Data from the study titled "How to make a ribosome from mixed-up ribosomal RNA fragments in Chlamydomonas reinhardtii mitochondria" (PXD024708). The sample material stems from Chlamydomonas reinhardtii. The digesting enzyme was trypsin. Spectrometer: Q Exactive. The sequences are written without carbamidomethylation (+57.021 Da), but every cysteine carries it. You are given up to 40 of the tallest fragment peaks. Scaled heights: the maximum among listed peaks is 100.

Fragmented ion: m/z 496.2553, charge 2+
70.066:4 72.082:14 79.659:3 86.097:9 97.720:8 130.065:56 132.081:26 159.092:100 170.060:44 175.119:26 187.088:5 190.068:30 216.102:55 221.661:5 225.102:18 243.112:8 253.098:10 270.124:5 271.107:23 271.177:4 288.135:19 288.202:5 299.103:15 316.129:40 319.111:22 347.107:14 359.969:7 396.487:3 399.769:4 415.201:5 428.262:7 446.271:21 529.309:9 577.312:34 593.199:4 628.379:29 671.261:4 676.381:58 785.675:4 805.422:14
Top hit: WEVMSALR
Assignment confidence: 99%
Alternative assignments: n/a
Formula: C44H70N12O12S; Calculated mass: 990.4957 Da; Precursor mass error: +0.4 ppm; Explained intensity: 46%; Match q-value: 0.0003; Protein: Mitochondrial ribosomal protein L28 (CHLRE_13g579150v5, A0A2K3D077); Residues: 113-120; Measured neutral mass: 990.496 Da; Order taken from the database: S5-A6
Identified fragments: imm V = 72.082, imm L/I = 86.097, imm W = 159.092, y1 = 175.119, y2-NH3 = 271.177, a2 = 288.135, y2 = 288.202, b2 = 316.129, b3 = 415.201, y4-H2O = 428.262, y4 = 446.271, y5 = 577.312, y6 = 676.381, y7 = 805.422